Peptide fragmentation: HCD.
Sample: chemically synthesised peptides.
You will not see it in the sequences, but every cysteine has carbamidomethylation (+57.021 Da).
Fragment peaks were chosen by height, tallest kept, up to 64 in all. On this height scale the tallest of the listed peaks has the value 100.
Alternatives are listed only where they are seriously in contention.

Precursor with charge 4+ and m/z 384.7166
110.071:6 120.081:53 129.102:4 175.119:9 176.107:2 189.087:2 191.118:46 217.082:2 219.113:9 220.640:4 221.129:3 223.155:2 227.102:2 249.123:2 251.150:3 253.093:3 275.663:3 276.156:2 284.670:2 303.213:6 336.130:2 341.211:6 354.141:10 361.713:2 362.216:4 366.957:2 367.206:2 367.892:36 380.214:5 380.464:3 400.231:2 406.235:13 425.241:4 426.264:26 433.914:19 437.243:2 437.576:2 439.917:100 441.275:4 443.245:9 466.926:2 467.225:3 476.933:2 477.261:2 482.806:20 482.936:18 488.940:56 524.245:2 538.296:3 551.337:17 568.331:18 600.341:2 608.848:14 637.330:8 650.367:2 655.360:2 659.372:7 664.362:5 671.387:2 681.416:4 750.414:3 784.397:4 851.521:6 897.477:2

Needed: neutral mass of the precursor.
1534.837 Da. Working: subtract the proton mass 1.00728 from the m/z, then multiply by 4.

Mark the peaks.
y1	175.12
y2	303.21
y3²⁺	220.64
y4	568.33
y4²⁺	284.67
y5	681.42
y5²⁺	341.21
y7	851.52
y7²⁺	426.26
y8²⁺	482.81
y9²⁺	551.34
y9³⁺	367.89
y10²⁺	608.85
y10³⁺	406.24
y11²⁺	659.37
y11³⁺	439.92
y12³⁺	488.94
y12⁴⁺	366.96
b2	219.11
y4-NH3²⁺	276.16
y10-NH3²⁺	600.34
y11-H2O²⁺	650.37
a2	191.12
p-H2O⁴⁺	380.21
int(TD-CO)	189.09
int(TD)	217.08
int(FT-CO)	221.13
int(HI-CO)	223.16
int(FT)	249.12
int(HI)	251.15
int(DH)	253.09
int(TDH-H2O)	336.13
int(TDH)	354.14
int(TDHI)	467.23
imm. H	110.07
imm. F	120.08
y12⁴⁺ M+1	367.21
p-H2O⁴⁺ M+1	380.46

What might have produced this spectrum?
AFTDHIGLIQHKR (prob. 99%)